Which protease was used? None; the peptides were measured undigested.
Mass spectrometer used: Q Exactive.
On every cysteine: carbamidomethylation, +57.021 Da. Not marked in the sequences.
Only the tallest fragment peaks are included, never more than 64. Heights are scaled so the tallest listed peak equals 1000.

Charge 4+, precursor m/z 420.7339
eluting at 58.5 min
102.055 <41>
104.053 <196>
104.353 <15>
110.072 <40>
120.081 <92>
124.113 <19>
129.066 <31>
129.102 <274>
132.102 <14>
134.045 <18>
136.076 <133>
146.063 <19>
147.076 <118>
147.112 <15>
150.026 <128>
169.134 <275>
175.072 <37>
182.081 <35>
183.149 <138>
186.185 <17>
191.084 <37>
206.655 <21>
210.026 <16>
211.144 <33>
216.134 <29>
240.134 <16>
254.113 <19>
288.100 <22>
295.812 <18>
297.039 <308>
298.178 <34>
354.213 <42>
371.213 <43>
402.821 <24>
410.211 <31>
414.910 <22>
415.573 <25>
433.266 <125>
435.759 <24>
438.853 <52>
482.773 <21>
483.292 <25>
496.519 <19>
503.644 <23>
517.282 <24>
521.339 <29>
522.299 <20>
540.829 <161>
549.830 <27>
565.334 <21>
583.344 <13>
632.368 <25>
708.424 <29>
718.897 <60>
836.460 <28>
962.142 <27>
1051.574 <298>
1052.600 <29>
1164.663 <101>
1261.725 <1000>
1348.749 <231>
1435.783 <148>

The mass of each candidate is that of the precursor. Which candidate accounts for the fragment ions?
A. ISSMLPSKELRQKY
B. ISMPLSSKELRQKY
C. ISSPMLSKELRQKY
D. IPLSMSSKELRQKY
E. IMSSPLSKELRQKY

E
Looking at matched b and y ions, we get 5 for A, 5 for B, 5 for C, 5 for D and 8 for E.

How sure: confident
Annotated peaks: immonium E (102.055) | immonium M (104.053) | immonium Y (136.076) | y(2)-NH3++ (147.076) | int. SS (175.072) | y(1) (182.081) | int. PL-CO (183.149) | int. PL (211.144) | int. SK (216.134) | y(5)++ (354.213) | y(6) (836.460) | y(8) (1051.574) | y(9) (1164.663) | y(10) (1261.725) | y(11) (1348.749) | y(12) (1435.783)